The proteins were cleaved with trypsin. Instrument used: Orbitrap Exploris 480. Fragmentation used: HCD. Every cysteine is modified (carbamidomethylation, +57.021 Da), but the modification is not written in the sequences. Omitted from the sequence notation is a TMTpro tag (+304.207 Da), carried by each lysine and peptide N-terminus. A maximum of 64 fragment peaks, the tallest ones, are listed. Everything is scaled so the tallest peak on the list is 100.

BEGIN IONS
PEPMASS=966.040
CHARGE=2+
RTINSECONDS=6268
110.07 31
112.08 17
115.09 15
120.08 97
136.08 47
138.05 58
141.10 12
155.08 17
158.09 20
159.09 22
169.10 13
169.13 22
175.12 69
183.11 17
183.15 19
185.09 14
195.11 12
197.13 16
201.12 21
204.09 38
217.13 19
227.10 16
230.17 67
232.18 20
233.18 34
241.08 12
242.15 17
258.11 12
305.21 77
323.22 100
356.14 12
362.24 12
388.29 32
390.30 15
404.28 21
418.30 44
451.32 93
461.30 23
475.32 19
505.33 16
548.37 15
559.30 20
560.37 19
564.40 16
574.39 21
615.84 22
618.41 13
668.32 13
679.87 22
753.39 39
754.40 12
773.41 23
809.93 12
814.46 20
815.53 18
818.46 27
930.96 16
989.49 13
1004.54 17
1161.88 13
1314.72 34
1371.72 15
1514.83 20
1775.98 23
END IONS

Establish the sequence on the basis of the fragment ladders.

For precursor m/z 966.040 and charge 2+: neutral mass 1930.065 Da.

y-ion ladder, read starting at the C-terminus, from H2O plus a proton (19.018):
y1 451.32: +432.30 = K(+304.21)
y 814.46: +363.14 = an unread stretch
y 1371.72: +557.26 = an unread stretch
Last y ion to whole peptide (MH+): 559.35 = an unread stretch

b ions read from the N-terminal end; the starting point is a proton (1.007):
b1 362.24: +361.23 = G with the terminal +304.21
b2 461.30: +99.06 = V
b3 560.37: +99.07 = V
b5 818.46: +258.09 = perhaps E + E
b6 1004.54: +186.08 = W

Between the cleavages of b 1004.54 and y 814.46, by the precursor mass: 113.08 = L/I

From these steps alone: GVV[258.09 Da]WL[363.14 Da]K. Read L as L or I.

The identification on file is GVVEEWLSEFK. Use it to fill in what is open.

258.09 Da is EE, whose residues add up to 258.085.
363.14 Da is SEF, whose residues add up to 363.143.
The peptide's calculated mass is 1930.070 Da.

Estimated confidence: 99%
Peak assignments: 120.08 = imm. F, 159.09 = imm. W, 305.21 = whole tag, 362.24 = b1, 451.32 = y1, 461.30 = b2, 560.37 = b3, 814.46 = y4, 818.46 = b5, 1004.54 = b6, 1371.72 = y8